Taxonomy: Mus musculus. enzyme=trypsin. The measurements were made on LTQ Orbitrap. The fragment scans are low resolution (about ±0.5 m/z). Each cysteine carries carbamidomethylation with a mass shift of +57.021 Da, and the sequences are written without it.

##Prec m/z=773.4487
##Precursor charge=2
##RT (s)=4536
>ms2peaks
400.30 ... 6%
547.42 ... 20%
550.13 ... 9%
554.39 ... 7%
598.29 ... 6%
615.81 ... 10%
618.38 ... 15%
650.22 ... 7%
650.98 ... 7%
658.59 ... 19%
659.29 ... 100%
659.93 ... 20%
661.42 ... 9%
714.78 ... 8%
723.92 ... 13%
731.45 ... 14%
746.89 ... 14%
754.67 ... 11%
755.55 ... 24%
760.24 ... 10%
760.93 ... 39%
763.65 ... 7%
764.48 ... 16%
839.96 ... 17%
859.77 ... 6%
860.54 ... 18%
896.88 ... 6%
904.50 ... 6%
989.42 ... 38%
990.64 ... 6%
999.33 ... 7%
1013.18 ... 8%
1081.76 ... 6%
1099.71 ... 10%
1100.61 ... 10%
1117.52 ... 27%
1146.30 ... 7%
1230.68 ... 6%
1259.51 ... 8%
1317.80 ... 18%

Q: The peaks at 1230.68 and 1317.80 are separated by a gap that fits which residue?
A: The observed gap, 87.12, agrees with the residue mass of serine (S), 87.03.

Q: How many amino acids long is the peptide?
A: 13 residues long.

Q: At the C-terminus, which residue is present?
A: K (lysine).

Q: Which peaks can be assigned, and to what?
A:
mz,ion
400.30,y_3+
547.42,y_4+
618.38,y_5+
731.45,y_6+
860.54,y_7+
989.42,y_8+
1117.52,y_9+
1230.68,y_10+
615.81,y_10++
1317.80,y_11+
659.29,y_11++
723.92,y_12++
999.33,b_9+
1146.30,b_10+
1259.51,b_11+
1099.71,y_9-H2O+
764.48,prec-H2O++

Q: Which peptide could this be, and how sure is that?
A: VESLQEEIAFLK(+6.02)K(+6.02) (99%)

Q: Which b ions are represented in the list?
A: b9, b10 and b11.

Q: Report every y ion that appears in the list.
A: y3, y4, y5, y6, y7, y8, y9, y10, y11 and y12.